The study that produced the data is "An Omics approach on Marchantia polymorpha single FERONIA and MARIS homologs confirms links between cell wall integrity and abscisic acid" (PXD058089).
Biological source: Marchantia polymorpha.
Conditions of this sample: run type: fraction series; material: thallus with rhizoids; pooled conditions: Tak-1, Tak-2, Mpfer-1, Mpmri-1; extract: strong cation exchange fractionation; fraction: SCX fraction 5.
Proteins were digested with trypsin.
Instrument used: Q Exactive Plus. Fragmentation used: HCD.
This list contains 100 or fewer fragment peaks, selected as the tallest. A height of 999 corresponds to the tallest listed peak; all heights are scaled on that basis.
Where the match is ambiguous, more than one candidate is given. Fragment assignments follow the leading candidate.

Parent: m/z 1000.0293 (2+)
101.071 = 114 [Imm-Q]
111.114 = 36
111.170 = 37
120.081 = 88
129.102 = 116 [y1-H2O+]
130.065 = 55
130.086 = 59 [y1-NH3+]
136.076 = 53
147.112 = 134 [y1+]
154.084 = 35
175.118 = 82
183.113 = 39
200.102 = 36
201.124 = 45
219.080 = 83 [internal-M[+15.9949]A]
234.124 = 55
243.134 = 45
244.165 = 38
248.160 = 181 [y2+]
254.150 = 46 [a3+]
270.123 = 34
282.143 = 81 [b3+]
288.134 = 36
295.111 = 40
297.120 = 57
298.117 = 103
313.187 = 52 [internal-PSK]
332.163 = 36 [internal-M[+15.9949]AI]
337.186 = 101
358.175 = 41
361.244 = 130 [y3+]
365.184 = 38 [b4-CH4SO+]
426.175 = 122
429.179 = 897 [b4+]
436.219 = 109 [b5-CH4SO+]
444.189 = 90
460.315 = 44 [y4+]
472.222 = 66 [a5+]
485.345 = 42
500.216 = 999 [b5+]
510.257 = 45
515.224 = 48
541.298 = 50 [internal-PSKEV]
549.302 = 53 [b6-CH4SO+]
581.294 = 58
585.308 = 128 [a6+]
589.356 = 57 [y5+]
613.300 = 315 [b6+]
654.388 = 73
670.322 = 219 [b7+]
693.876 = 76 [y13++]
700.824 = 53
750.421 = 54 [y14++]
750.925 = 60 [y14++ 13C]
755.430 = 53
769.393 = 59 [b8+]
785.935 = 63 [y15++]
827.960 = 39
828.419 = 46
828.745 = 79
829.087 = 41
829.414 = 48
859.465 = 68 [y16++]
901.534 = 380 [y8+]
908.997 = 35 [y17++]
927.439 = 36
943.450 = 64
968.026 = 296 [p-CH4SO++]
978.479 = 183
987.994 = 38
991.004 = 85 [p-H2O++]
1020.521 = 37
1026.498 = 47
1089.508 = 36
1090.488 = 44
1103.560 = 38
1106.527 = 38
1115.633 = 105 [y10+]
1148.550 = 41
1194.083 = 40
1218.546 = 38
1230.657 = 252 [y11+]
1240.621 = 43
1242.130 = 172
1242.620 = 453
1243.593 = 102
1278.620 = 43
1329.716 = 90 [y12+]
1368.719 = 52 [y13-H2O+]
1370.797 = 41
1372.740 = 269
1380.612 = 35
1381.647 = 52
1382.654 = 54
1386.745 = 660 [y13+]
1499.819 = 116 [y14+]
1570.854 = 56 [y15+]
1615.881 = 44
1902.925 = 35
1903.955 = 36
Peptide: [-17.0265]-QAVM[+15.9949]AIGVDDVPSKEVLTK (confidence 0.99)
PTMs: cyclisation to pyroglutamate on the N-terminus and oxidation on M4 | Molecular formula: C87H147N21O30S | Theoretical neutral mass: 1998.0343 Da | Error: +4.9 ppm | Bonds covered: 14 of 18 | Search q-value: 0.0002 | Species: Marchantia polymorpha | Neutral mass: 1998.044 Da